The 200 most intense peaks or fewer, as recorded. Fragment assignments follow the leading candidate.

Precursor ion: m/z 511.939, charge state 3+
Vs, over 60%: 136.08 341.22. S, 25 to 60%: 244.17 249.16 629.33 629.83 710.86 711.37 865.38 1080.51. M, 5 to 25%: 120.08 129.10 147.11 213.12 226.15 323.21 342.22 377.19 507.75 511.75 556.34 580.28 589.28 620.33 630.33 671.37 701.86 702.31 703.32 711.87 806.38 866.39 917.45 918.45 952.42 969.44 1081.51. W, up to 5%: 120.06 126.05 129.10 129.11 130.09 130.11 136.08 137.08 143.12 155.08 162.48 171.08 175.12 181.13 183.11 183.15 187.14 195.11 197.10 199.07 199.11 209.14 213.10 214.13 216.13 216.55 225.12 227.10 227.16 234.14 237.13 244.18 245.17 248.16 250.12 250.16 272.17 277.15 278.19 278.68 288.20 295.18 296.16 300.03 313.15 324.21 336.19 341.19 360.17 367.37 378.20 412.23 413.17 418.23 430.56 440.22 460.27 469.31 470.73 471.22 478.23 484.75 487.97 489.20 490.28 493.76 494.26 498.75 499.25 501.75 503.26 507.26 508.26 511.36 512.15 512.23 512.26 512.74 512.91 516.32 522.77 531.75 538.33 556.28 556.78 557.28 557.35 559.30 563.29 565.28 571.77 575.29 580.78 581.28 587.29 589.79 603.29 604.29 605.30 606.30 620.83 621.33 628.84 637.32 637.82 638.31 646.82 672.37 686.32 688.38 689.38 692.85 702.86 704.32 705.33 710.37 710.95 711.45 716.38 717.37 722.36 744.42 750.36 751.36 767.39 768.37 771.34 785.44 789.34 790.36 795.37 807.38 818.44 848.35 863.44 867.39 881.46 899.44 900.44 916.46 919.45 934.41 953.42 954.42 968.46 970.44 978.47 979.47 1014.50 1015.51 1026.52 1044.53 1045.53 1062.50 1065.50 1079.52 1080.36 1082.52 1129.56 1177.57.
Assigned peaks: 147.11 = y1 +K, 244.17 = y2 +P, 341.22 = y3 +P, 469.31 = y4 +K, 556.34 = y5 +S, 278.68 = y5^2, 671.37 = y6 +N[Deamidated], 336.19 = y6^2, 818.44 = y7 +F, 1044.53 = y9 +PE, 522.77 = y9^2, 629.33 = y11^2 +GR, 710.86 = y12^2 +Y, 277.15 = b2 +LY, 490.28 = b4 +GR, 716.38 = b6 +PE, 863.44 = b7 +F, 978.47 = b8 +N[Deamidated], 1065.50 = b9 +S, 129.10 = y1-18, 130.09 = y1-17, 226.15 = y2-18, 323.21 = y3-18, 538.33 = y5-18, 1026.52 = y9-18, 620.33 = y11-18^2, 701.86 = y12-18^2, 249.16 = a2, 688.38 = a6, 195.11 = int PP, 199.11 = int PE-28, 214.13 = int GR, 216.13 = int SK, 227.10 = int PE, 377.19 = int YGR, 440.22 = int GRPE, 478.23 = int FN[Deamidated]SK, 489.20 = int PEFN[Deamidated], 704.32 = int PEFN[Deamidated]SK, 120.08 = immonium F, 136.08 = immonium Y, 130.11 = y1-18 M+1, 137.08 = immonium Y M+1, 227.16 = y2-18 M+1, 245.17 = y2 M+1, 250.16 = a2 M+1, 324.21 = y3-18 M+1, 342.22 = y3 M+1, 378.20 = int YGR M+1, 557.35 = y5 M+1, 620.83 = y11-18^2 M+1, 621.33 = y11-18^2 M+2, 629.83 = y11^2 M+1, 630.33 = y11^2 M+2, 672.37 = y6 M+1, 689.38 = a6 M+1, 711.37 = y12^2 M+1, 711.87 = y12^2 M+2, 717.37 = b6 M+1, 979.47 = b8 M+1, 1045.53 = y9 M+1
Peptide call: LYGRPEFN[Deamidated]SKPPK (high, 99%)
Modified residues: deamidation on N8; Calculated monoisotopic mass: 1532.7987 Da; Matched intensity: 61%; Bonds covered: 10 of 12; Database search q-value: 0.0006; Source protein: LysM domain-containing protein (AXG93_4448s1050, A0A176VD03); Residues: 681-693

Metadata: The sample derives from Marchantia polymorpha. Enzyme: trypsin. Run on Orbitrap Exploris 480, fragmented with HCD.